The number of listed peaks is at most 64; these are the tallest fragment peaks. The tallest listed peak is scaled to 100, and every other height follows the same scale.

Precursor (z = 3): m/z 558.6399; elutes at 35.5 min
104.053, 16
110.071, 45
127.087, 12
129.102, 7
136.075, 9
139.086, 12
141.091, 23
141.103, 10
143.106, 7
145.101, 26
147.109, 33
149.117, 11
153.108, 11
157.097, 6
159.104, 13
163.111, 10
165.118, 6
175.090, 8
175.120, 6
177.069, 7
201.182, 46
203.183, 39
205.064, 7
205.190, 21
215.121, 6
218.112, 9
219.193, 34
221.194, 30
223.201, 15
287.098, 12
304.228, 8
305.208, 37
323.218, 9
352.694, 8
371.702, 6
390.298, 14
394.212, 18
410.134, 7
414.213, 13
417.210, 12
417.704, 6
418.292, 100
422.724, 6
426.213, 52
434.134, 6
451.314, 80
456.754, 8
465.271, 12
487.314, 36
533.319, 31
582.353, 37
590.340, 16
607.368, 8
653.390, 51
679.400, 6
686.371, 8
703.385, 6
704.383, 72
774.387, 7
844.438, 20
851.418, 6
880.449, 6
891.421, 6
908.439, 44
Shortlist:
1. [+304.2054]-IN[+0.9840]GNM[+15.9949]GLAMK[+304.2054] (confidence 0.99)
PTMs: an iTRAQ 8-plex tag on the N-terminus, deamidation on N2, oxidation on M5 and an iTRAQ 8-plex tag on K10 | Bond coverage: 9 of 9 | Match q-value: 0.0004 | Protein: Sterol carrier protein 2 (SCP2, A0A452DRP4) | Position in protein: 524-533 | Protein's organism: Capra hircus | Observed mass: 1672.898 Da
Peaks accounted for: 104.053 is immonium M, 287.098 is internal N[+0.9840]GN, 305.208 is cleaved tag, 390.298 is a1, 418.292 is b1, 451.314 is y1, 533.319 is b2, 582.353 is y2, 590.340 is b3, 653.390 is y3, 686.371 is b4-H2O, 704.383 is b4, 844.438 is b6-CH4SO, 851.418 is b5, 908.439 is b6

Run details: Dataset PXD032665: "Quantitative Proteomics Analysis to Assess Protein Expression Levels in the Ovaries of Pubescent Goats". Sample from Capra hircus. Recorded for this sample: strain: Anhui white goat; material: ovary; itraq mix: prepubertal and pubertal ovaries. The protein sample was treated with trypsin for digestion. Data were collected on Q Exactive HF.